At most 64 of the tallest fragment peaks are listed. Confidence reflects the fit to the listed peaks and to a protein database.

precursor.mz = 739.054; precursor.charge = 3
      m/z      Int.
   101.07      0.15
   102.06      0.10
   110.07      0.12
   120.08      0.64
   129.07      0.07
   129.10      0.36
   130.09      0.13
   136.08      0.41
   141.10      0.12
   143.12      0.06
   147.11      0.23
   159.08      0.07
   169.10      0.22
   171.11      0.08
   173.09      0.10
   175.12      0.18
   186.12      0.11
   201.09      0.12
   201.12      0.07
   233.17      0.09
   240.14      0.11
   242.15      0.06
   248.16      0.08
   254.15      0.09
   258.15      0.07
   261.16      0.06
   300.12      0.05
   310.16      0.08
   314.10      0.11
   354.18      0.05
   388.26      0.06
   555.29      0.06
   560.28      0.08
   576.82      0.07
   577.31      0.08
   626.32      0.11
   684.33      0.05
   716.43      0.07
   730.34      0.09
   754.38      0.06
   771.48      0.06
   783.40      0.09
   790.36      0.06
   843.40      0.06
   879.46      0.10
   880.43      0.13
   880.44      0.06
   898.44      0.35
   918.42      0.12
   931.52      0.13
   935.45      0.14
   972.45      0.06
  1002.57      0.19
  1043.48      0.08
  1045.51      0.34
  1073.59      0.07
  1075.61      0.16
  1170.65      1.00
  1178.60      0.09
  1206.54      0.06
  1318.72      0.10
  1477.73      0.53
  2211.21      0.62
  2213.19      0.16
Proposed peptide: GGGKPSAAQSGFPAANTTQVLQK
Estimated confidence: 0.99
Formula: C95H155N29O32; Monoisotopic mass: 2214.1393 Da; Matched intensity: 46%; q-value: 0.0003; Species: Trypanosoma brucei; Neutral mass: 2214.140 Da; Residues the ladder does not order: G1-A7, S10-G11, N16-T17, T18-V20, L21-Q22
Annotation: 101.07: imm Q; 120.08: imm F; 129.10: y1-H2O+; 130.09: y1-NH3+; 147.11: y1+; 240.14: internal-PAA; 258.15: y2-NH3+; 354.18: internal-PAAN; 388.26: y3+; 555.29: b7+; 576.82: y11-H2O++; 577.31: y11-NH3++; 626.32: b8+; 716.43: y6+; 754.38: b9+; 880.43: b11-H2O+; 898.44: b11+; 931.52: y8+; 1002.57: y9+; 1045.51: b12+; 1073.59: y10+; 1170.65: y11+

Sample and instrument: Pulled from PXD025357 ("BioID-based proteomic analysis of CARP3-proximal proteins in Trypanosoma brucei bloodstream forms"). The sample is from Trypanosoma brucei. Conditions of this sample: material: cells; time: bloodstream form. Digestion: trypsin. The data come from Q Exactive. Fragment m/z values are singly charged equivalents where a charge could be assigned, and as recorded otherwise.